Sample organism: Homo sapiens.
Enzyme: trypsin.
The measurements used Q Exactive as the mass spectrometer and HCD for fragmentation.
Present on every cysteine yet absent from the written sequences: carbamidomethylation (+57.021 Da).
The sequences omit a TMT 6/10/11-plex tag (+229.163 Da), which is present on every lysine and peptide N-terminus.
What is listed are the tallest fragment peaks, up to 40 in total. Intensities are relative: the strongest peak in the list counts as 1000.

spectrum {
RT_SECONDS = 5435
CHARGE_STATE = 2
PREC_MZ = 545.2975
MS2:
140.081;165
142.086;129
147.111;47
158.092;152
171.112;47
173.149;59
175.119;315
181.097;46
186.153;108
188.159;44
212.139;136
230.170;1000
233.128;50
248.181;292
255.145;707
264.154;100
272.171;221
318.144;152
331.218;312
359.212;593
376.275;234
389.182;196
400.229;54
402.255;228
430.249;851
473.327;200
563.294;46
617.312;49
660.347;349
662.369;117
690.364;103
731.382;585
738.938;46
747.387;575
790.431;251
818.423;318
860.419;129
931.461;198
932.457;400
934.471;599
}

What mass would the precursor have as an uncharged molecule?
The calculation (m/z − 1.00728) × 2 returns 1088.580 Da.

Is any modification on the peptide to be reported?
No, none.

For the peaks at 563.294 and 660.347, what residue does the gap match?
They sit 97.053 apart, and that matches proline (P) (residue mass 97.053).

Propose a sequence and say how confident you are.
EAPYGAPR
Confidence: 99%

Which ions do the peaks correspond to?
y1-17: 158.092
y1: 175.119
cleaved tag: 230.170
y2-17: 255.145
y2: 272.171
int(PYG): 318.144
a1: 331.218
b1: 359.212
int(APYG): 389.182
y4: 400.229
a2: 402.255
b2: 430.249
y5: 563.294
y6: 660.347
a4: 662.369
b4: 690.364
y7: 731.382
b5: 747.387
a6: 790.431
b6: 818.423